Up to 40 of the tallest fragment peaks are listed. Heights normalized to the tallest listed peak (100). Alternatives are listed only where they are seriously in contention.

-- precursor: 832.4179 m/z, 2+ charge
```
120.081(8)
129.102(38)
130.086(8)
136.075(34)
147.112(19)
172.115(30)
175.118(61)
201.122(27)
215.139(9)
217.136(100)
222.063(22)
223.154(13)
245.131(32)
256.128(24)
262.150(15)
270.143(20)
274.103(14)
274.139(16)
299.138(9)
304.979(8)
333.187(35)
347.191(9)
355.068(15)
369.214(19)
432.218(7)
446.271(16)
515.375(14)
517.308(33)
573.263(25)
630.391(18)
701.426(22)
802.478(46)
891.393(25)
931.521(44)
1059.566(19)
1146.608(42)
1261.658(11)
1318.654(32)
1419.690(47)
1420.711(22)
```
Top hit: MITGDSQETAIAIASR
How sure: high, 99%
Other possibilities: -
Elemental formula: C68H118N20O26S | Calculated monoisotopic mass: 1662.8247 Da | From protein: Calcium-transporting ATPase type 2C member 1 (Atp2c1, Q80XR2) | Position in protein: 567-582 | Observed mass: 1662.821 Da
Interpreted peaks: 175.118 y1; 215.139 internal-IT; 217.136 a2; 245.131 b2; 262.150 y2; 274.103 internal-TGD; 333.187 y3; 446.271 y4; 517.308 y5; 630.391 y6; 701.426 y7; 802.478 y8; 931.521 y9; 1059.566 y10; 1146.608 y11; 1318.654 y13; 1419.690 y14

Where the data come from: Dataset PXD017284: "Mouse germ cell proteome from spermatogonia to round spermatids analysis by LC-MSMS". The sample was obtained from Mus musculus. Recorded for this sample: material: male germ cells; fraction: fraction 2. Protease: trypsin. Note that the data were acquired on Q Exactive HF with HCD fragmentation.